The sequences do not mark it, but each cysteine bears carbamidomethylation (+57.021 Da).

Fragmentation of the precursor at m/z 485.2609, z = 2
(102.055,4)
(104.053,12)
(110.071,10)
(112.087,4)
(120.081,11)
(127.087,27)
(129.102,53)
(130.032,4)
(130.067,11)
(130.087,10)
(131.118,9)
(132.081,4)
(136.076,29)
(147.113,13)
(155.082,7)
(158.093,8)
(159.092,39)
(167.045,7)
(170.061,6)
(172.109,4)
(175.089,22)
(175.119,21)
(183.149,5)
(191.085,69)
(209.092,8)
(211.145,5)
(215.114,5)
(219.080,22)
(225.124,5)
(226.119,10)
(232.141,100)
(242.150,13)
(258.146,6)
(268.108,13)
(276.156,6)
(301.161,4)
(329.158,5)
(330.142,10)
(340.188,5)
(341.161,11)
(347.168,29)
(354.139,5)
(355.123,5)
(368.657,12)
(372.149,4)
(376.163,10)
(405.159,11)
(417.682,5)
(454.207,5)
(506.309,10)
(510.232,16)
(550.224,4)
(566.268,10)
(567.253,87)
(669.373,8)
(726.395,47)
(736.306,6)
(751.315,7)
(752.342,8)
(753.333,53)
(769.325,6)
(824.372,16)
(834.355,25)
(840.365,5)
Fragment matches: 112.087 = R-NH3 immonium, 120.081 = F immonium, 136.076 = Y immonium, 158.093 = y(1)-NH3, 175.119 = y(1), 226.119 = b(2)-H2O, 506.309 = y(4), 669.373 = y(5), 726.395 = y(6)
Best match: DKGYAFIR - 0.90
Modifications: none
Elemental formula: C45H68N12O12
Theoretical neutral mass: 968.5080 Da
Intensity explained: 15%
Precursor neutral mass: 968.507 Da
Residues the ladder does not order: D1-K2, A5-I7

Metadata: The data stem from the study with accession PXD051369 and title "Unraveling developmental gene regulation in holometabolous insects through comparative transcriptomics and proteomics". This one is from Bombyx mori. Sample details: material: whole animal; time: egg, freshly laid (white); stage: egg. The protein sample was treated with trypsin for digestion. Spectra were acquired by HCD fragmentation; the instrument was Orbitrap Exploris 480.